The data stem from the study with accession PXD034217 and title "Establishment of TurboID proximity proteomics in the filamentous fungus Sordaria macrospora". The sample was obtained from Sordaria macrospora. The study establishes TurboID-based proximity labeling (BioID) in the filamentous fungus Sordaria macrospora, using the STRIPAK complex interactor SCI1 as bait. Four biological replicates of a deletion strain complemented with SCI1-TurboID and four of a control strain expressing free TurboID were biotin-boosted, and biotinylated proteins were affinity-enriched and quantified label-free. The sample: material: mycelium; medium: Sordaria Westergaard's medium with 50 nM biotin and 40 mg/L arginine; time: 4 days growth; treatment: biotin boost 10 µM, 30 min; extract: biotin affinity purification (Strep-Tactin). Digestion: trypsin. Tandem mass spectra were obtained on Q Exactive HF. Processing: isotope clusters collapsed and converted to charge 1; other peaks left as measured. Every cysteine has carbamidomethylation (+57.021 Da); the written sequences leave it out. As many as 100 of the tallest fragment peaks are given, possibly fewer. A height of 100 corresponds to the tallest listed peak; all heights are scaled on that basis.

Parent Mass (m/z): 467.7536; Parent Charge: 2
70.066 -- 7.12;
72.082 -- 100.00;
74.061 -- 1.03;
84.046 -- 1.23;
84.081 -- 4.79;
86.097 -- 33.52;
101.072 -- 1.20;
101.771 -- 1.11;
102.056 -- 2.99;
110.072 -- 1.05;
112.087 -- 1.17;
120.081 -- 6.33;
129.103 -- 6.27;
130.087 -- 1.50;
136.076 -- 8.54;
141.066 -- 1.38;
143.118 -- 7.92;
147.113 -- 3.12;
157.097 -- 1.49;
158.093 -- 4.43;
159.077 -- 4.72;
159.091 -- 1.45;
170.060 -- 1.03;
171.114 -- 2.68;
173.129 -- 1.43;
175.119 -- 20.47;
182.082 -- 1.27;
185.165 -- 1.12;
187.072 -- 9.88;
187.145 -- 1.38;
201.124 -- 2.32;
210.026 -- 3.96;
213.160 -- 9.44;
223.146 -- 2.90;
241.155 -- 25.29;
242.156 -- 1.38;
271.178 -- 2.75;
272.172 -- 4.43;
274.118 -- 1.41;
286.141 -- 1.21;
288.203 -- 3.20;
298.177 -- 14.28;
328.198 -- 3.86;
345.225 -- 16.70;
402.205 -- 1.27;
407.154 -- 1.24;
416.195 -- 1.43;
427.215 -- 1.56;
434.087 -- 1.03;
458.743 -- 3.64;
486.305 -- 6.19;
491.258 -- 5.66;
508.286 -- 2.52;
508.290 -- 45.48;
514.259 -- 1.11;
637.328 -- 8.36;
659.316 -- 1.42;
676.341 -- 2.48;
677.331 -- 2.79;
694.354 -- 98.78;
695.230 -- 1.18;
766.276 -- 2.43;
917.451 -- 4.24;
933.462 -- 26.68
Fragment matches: 175.119 y1 | 288.203 y2 | 345.225 y3 | 508.290 y4 | 637.328 y5 | 694.354 y6 | 241.155 b2 | 298.177 b3 | 427.215 b4 | 158.093 y1-NH3 | 271.178 y2-NH3 | 328.198 y3-NH3 | 491.258 y4-NH3 | 676.341 y6-H2O | 677.331 y6-NH3 | 223.146 b2-H2O | 213.160 a2 | 129.103 internal VG-CO | 143.118 internal GL-CO | 157.097 internal VG | 159.077 internal GE-CO | 171.114 internal GL | 187.072 internal GE | 286.141 internal VGE | 407.154 internal GEYG | 72.082 immonium V | 84.046 immonium E-H2O | 86.097 immonium L/I | 102.056 immonium E | 112.087 immonium R-NH3 | 136.076 immonium Y
Peptide call: (fo)-LVGEYGLR (0.85)
PTMs: formylation on the N-terminus; Calculated monoisotopic mass: 933.4920 Da; Matched intensity: 81%; Backbone bonds with an ion: 6 of 7; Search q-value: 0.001; Source protein: 40S ribosomal protein S9 (SMACR_05394, A0A8S8ZKU2); Location: 28-35; Order not shown by the fragments: L1-V2